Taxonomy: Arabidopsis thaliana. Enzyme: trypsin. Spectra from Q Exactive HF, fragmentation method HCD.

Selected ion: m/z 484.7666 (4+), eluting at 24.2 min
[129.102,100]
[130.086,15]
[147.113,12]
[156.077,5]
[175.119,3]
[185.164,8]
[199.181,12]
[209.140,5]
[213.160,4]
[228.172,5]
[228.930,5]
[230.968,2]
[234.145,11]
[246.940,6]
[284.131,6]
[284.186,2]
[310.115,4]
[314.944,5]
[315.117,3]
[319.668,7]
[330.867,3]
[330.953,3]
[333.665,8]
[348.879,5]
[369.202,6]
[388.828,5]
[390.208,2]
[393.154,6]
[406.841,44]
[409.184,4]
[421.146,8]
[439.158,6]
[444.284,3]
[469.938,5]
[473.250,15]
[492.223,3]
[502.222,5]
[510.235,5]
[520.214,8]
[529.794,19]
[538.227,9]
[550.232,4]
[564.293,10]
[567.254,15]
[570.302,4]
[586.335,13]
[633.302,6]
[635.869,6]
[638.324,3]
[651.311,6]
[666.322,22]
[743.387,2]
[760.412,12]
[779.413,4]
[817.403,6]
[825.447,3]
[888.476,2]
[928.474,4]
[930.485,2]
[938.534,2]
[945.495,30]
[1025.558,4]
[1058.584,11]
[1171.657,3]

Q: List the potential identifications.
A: VKEGDHVIIGQC(cam)RPLSK, probability 99%

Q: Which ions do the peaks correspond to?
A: y1 +K (147.113) | y2 +S (234.145) | y4 +PL (444.284) | y6 +C(cam)R (760.412) | y7 +Q (888.476) | y8 +G (945.495) | y8++ (473.250) | y9 +I (1058.584) | y9++ (529.794) | y10 +I (1171.657) | y10++ (586.335) | y11++ +V (635.869) | y12+++ +H (469.938) | y15+++ +EGD (570.302) | b2 +VK (228.172) | b6 (666.322) | b6++ (333.665) | y1-H2O (129.102) | y1-NH3 (130.086) | y6-NH3 (743.387) | y8-NH3 (928.474) | a6 (638.324) | int GDH (310.115) | int GDHV (409.184) | int EGDH (439.158) | int GQC(cam)R (502.222)

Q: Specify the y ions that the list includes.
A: y1, y2, y4, y6, y7, y8, y9, y10, y11, y12 and y15.